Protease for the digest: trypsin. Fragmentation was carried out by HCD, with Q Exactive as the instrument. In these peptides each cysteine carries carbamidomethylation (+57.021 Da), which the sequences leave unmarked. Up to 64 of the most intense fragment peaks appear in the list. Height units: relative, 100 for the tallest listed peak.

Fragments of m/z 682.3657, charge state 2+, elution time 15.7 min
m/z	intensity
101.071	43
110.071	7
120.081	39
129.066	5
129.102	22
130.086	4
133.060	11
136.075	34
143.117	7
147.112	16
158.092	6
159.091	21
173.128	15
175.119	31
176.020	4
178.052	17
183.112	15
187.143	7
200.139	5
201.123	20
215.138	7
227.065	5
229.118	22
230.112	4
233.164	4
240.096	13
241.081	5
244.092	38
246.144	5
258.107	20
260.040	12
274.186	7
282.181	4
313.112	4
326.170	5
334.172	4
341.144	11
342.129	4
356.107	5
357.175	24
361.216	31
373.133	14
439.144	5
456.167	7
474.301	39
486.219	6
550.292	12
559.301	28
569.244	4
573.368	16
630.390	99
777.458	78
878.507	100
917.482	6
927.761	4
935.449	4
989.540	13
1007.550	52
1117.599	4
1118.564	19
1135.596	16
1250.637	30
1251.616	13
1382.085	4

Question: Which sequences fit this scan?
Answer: IDQETFGVLSVR
Confidence: high
Alternative assignments: -

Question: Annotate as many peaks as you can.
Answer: 101.071 [imm(Q)], 120.081 [imm(F)], 158.092 [y1-NH3+], 175.119 [y1+], 201.123 [a2+], 229.118 [b2+], 230.112 [internal QE-CO], 240.096 [internal QE-H2O], 244.092 [internal DQ], 258.107 [internal QE], 274.186 [y2+], 357.175 [b3+], 361.216 [y3+], 373.133 [internal DQE], 474.301 [y4+], 486.219 [b4+], 559.301 [y10-H2O++], 573.368 [y5+], 630.390 [y6+], 777.458 [y7+], 878.507 [y8+], 989.540 [y9-H2O+], 1007.550 [y9+], 1117.599 [y10-H2O+], 1135.596 [y10+], 1250.637 [y11+]

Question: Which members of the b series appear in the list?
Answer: b2, b3 and b4.